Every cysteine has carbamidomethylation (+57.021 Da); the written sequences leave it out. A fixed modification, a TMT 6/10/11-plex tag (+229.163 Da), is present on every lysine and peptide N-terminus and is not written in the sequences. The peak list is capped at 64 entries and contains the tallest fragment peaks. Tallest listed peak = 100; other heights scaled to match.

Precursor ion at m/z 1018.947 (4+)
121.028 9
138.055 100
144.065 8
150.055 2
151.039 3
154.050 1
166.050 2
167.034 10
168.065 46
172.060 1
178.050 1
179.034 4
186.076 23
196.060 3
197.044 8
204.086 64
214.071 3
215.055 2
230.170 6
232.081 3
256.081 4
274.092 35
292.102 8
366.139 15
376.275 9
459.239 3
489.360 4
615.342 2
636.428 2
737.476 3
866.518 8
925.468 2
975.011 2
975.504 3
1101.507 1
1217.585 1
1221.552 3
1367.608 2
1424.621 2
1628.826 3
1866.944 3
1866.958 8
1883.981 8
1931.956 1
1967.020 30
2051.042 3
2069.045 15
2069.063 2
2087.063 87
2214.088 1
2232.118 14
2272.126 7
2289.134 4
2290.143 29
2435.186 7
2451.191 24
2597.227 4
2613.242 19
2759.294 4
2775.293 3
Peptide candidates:
1. NDRNSSDETFLK plus an N-glycan near 2189 Da; its composition is open - probable
Observed mass: 4071.759 Da
Assigned peaks: 138.055 HexNAc fragment oxonium | 144.065 HexNAc fragment oxonium | 168.065 HexNAc-2H2O oxonium | 186.076 HexNAc-H2O oxonium | 204.086 HexNAc oxonium | 230.170 whole tag | 274.092 NeuAc-H2O oxonium | 292.102 NeuAc oxonium | 366.139 HexHexNAc oxonium | 376.275 y(1) | 459.239 b(2) | 489.360 y(2) | 615.342 b(3) | 636.428 y(3) | 737.476 y(4) | 866.518 y(5) | 1883.981 Y0 | 2087.063 Y1 | 2290.143 Y2

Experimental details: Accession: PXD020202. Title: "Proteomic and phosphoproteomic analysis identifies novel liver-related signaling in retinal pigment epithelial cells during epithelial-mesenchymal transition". organism=Homo sapiens. Experimental condition: strain: hiPSC-derived retinal pigment epithelium (from IMR-90 fibroblast iPSCs); material: cells. Enzyme: trypsin. Acquired on Q Exactive. Processing: isotope clusters collapsed and converted to charge 1; other peaks left as measured.